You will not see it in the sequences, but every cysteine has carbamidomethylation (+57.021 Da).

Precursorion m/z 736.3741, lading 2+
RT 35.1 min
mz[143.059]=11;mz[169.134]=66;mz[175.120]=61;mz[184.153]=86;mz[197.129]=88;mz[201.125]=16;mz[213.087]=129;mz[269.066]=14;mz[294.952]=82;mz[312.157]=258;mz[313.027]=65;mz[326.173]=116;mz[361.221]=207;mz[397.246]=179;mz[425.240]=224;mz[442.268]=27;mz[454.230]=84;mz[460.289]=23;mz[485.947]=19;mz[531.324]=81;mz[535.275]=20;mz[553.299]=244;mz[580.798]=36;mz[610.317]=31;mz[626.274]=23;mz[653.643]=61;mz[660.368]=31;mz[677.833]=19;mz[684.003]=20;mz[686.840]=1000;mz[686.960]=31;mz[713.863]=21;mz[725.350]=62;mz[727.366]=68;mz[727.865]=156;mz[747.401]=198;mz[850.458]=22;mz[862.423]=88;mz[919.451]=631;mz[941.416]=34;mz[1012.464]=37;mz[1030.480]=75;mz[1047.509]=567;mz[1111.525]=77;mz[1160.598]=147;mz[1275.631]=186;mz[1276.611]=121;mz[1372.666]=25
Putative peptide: VPDIQGDSEAVSVR
Est. probability: 99%
Precursor mass error: +1.5 ppm
Intensity explained: 89%
Protein: cAMP-dependent protein kinase inhibitor gamma (PKIG, Q9Y2B9)
Measured neutral mass: 1470.734 Da
Order not fixed by the main ion series: S12-V13
Labelled peaks: a2 169.134, y1 175.120, b2 197.129, int(PD) 213.087, b3 312.157, int(PDI) 326.173, y3 361.221, a4 397.246, b4 425.240, int(PDIQ) 454.230, y4 460.289, y5 531.324, b5 553.299, y11²⁺ 580.798, b6 610.317, y6 660.368, y13-H2O²⁺ 677.833, y13²⁺ 686.840, b7 725.350, precursor-H2O²⁺ 727.366, precursor-NH3²⁺ 727.865, y7 747.401, y8 862.423, y9 919.451, b9 941.416, b10 1012.464, y10-NH3 1030.480, y10 1047.509, b11 1111.525, y11 1160.598, y12 1275.631, y13 1372.666

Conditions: Sampled organism(s): Homo sapiens. Fragmentation mode: HCD.